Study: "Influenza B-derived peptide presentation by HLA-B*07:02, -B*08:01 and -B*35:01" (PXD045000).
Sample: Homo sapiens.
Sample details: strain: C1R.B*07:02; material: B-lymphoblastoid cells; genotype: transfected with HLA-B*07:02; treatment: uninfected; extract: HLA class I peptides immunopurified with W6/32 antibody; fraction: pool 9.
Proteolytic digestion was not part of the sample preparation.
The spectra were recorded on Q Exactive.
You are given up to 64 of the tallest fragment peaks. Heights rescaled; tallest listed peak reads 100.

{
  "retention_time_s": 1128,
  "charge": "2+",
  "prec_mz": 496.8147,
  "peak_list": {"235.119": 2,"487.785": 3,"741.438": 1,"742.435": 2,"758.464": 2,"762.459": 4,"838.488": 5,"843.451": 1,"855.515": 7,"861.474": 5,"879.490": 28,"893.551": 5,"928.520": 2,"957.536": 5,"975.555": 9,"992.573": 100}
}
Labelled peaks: y(8) at 893.551, b(7) at 762.459
Peptide call: VPTKHAKVL - fairly high, 90%
PTMs: none | Error: -3.0 ppm | Matched intensity: 5% | Cleavages seen: 2 of 8 | Source protein: Nephrocystin-4 (NPHP4, O75161)